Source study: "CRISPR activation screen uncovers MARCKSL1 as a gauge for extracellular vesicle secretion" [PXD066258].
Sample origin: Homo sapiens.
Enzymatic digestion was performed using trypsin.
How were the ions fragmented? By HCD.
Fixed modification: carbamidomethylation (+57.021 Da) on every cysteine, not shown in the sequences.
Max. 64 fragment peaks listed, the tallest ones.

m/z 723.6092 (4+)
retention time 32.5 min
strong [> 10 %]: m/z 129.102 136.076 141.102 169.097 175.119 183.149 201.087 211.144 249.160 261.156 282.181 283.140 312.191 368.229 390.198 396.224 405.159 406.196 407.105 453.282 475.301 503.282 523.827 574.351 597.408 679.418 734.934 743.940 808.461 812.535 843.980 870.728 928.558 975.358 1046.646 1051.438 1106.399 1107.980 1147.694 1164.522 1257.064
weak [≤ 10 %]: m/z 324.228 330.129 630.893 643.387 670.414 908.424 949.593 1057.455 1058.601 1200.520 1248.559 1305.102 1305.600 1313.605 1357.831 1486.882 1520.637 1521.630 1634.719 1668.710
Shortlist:
- YIEYMCDMVAEEPITPHSKPILVR | 99%
Modifications: only the fixed ones
Calculated monoisotopic mass: 2890.4067 Da
Share of listed intensity explained: 62%
Backbone bonds with an ion: 14 of 23
Neutral mass: 2890.408 Da
Order not shown by the fragments: Y1-E3, Y4-D7, S18-K19, P20-V23
Assignments: y1 +R (175.12) | y5 (597.41) | y7 +SK (812.54) | y8 +H (949.59) | y8++ (475.30) | y9 +P (1046.65) | y9++ (523.83) | y10 +T (1147.69) | y10++ (574.35) | y11++ +I (630.89) | y12 +P (1357.83) | y12++ (679.42) | y12+++ (453.28) | y13 +E (1486.88) | y13++ (743.94) | y14++ +E (808.46) | y15++ +A (843.98) | b3 +YIE (406.20) | b7 (975.36) | b8 +M (1106.40) | y12-H2O++ (670.41) | y13-H2O++ (734.93) | a2 (249.16) | internal PI-CO (183.15) | internal AE (201.09) | internal PI (211.14) | internal PIT (312.19) | internal PIL (324.23) | internal AEE (330.13) | internal MCD (407.11) | imm Y (136.08)